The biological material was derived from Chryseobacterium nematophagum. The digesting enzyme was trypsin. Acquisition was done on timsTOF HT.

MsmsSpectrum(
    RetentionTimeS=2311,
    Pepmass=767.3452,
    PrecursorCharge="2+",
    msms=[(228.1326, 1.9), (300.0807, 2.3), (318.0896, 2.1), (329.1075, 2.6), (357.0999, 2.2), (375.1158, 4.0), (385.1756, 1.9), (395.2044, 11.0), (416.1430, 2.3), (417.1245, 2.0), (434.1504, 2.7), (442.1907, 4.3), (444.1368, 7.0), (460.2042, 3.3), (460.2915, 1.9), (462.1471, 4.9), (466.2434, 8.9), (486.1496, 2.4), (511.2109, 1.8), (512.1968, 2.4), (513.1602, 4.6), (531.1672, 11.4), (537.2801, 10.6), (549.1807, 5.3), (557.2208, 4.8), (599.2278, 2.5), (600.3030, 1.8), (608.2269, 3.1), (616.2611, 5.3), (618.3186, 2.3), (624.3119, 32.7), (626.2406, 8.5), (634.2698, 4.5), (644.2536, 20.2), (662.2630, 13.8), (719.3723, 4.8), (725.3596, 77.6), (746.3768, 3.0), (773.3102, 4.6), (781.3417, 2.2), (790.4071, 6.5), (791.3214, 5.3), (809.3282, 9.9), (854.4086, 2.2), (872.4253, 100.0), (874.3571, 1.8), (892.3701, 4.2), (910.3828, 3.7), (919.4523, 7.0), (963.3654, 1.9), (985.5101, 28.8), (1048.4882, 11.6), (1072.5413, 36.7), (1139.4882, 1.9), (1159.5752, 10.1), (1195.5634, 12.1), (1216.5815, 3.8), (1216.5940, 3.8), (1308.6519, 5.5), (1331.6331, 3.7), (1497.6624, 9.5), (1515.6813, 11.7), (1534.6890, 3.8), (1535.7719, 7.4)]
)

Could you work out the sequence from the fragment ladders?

The precursor ion at m/z 767.3452 carries charge 2+, so its neutral mass is 1532.676 Da.

In the y series, reading runs from the C-terminus and begins at water plus a proton (19.018):
y 395.2044: +376.1866 = residues left unassigned
y 466.2434: +71.0390 = A
y 537.2801: +71.0367 = A
y 624.3119: +87.0318 = S
y 725.3596: +101.0477 = T
y 872.4253: +147.0657 = F
y 985.5101: +113.0848 = L/I
y 1072.5413: +87.0312 = S
y 1159.5752: +87.0339 = S
y 1216.5940: +57.0188 = G
y 1331.6331: +115.0391 = D
Last y -> MH+ (whole peptide): 202.05 = a gap consistent with D + S

From a start of one proton (1.007), the b ions read from the N-terminal end:
b 318.0896: +317.0823 = residues left unassigned
b 375.1158: +57.0262 = G
b 462.1471: +87.0313 = S
b 549.1807: +87.0336 = S
b 662.2630: +113.0823 = L/I
b 809.3282: +147.0652 = F
b 910.3828: +101.0546 = T
b 1139.4882: +229.1054 = a gap consistent with Q + T
From the final b ion to the full peptide (MH+, water subtracted): 376.18 = residues left unassigned

Reading, N- to C-terminus: [202.05 Da]DGSSLFTSAA[376.1866 Da] (unresolved stretches are given as masses). Each L may be isoleucine.

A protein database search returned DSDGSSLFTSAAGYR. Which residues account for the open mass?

DS accounts for the 202.05 gap (calc. 202.059).
GYR accounts for the 376.1866 gap (calc. 376.186).
The peptide's calculated mass is 1532.674 Da.

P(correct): 99%
Peak identities: 872.43 [y8], 725.36 [y7], 1072.54 [y10], 624.31 [y6], 985.51 [y9], 644.25 [b7-H2O], 662.26 [b7], 531.17 [b6-H2O], 395.20 [y3], 537.28 [y5], 1159.58 [y11], 809.33 [b8], 466.24 [y4], 444.14 [b5-H2O], 549.18 [b6], 791.32 [b8-H2O], 462.15 [b5], 634.27 [a7], 892.37 [b9-H2O], 375.12 [b4], 1216.59 [y12], 910.38 [b9], 1331.63 [y13], 434.15 [a5], 300.08 [b3-H2O], 357.10 [b4-H2O], 781.34 [a8], 854.41 [y8-H2O], 318.09 [b3], 1139.49 [b12]